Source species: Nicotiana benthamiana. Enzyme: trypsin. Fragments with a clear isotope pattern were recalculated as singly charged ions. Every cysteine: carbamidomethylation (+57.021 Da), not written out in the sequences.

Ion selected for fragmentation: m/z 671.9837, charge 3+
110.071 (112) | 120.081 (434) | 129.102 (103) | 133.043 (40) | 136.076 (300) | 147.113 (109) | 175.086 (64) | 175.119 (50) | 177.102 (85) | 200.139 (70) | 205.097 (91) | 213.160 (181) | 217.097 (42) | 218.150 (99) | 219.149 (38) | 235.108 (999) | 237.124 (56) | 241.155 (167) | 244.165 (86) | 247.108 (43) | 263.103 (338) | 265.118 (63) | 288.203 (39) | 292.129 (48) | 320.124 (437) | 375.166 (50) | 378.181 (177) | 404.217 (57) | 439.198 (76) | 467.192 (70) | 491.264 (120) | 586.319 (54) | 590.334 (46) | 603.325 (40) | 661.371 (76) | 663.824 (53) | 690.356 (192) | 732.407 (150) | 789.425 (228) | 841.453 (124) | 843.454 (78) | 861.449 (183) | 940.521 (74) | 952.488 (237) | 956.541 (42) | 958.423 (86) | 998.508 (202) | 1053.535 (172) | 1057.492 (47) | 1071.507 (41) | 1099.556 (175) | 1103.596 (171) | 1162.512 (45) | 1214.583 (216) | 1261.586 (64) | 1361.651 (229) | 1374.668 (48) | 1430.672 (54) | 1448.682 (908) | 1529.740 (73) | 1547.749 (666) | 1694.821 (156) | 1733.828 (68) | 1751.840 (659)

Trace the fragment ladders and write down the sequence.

The precursor has m/z 671.9837 and charge 3+, which gives a neutral mass of 2012.929 Da.

y series, C-terminal end first, starting from the mass of water plus a proton (19.018):
y1 147.113: +128.095 = K
y2 218.150: +71.037 = A
y3 378.181: +160.031 = C(+57.02)
y4 491.264: +113.083 = L/I
y5 590.334: +99.070 = V
y6 661.371: +71.037 = A
y7 732.407: +71.036 = A
y8 861.449: +129.042 = E
y9 998.508: +137.059 = H
y10 1099.556: +101.048 = T
y11 1214.583: +115.027 = D
y12 1361.651: +147.068 = F
y13 1448.682: +87.031 = S
y14 1547.749: +99.067 = V
y15 1694.821: +147.072 = F
y16 1751.840: +57.019 = G
Step from the last y ion to MH+: 262.10 = perhaps D + F, or M + M (order unknown)

b series (read from the N-terminus; start 1.007, a proton):
b2 263.103: +262.096 = perhaps D + F, or M + M (order unknown)
b3 320.124: +57.021 = G
b4 467.192: +147.068 = F

These steps get as far as <gap 262.096>GFVSFDTHEAAVLCAK, leaving the gaps open. L is written for L/I.

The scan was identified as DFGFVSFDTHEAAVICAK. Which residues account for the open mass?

The gap of 262.096 is DF, calculated 262.095.
Total: 2012.930 Da calculated, 2012.929 Da from the precursor.

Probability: 99%
Annotation:
| m/z | ion |
|---|---|
| 110.071 | Imm-H |
| 120.081 | Imm-F |
| 129.102 | y1-H2O |
| 133.043 | Imm-C(cam) |
| 147.113 | y1 |
| 177.102 | FG-CO internal |
| 200.139 | y2-H2O |
| 205.097 | FG internal |
| 213.160 | VI internal |
| 218.150 | y2 |
| 235.108 | a2 |
| 263.103 | b2 |
| 292.129 | a3 |
| 320.124 | b3 |
| 378.181 | y3 |
| 439.198 | a4 |
| 467.192 | b4 |
| 491.264 | y4 |
| 590.334 | y5 |
| 661.371 | y6 |
| 732.407 | y7 |
| 861.449 | y8 |
| 998.508 | y9 |
| 1099.556 | y10 |
| 1214.583 | y11 |
| 1361.651 | y12 |
| 1430.672 | y13-H2O |
| 1448.682 | y13 |
| 1529.740 | y14-H2O |
| 1547.749 | y14 |
| 1694.821 | y15 |
| 1733.828 | y16-H2O |
| 1751.840 | y16 |